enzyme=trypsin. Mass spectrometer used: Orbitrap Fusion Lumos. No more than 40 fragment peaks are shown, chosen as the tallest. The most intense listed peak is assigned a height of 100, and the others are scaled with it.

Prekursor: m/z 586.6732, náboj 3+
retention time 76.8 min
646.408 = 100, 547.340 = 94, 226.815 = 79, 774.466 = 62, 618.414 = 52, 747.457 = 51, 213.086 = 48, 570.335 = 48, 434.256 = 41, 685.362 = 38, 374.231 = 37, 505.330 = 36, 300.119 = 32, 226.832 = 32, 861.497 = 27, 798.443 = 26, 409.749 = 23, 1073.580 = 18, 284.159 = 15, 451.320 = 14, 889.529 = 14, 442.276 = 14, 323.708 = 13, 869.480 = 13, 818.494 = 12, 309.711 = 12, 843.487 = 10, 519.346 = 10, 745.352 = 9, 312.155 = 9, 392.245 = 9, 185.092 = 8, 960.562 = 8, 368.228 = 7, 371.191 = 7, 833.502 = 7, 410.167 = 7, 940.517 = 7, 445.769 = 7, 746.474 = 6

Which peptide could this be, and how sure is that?
[+304.2071]-SLIEAAAIDGAGPIR - high, 99%

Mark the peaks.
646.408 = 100 none, 547.340 = 94 none, 226.815 = 79 none, 774.466 = 62 none, 618.414 = 52 b3, 747.457 = 51 b4, 213.086 = 48 none, 570.335 = 48 y6, 434.256 = 41 none, 685.362 = 38 y7, 374.231 = 37 none, 505.330 = 36 b2, 300.119 = 32 none, 226.832 = 32 none, 861.497 = 27 none, 798.443 = 26 y8, 409.749 = 23 none, 1073.580 = 18 none, 284.159 = 15 none, 451.320 = 14 none, 889.529 = 14 b6, 442.276 = 14 y4, 323.708 = 13 none, 869.480 = 13 y9, 818.494 = 12 b5, 309.711 = 12 none, 843.487 = 10 none, 519.346 = 10 none, 745.352 = 9 none, 312.155 = 9 none, 392.245 = 9 b1, 185.092 = 8 none, 960.562 = 8 b7, 368.228 = 7 y3-NH3, 371.191 = 7 int. AAID, 833.502 = 7 none, 410.167 = 7 none, 940.517 = 7 y10, 445.769 = 7 none, 746.474 = 6 none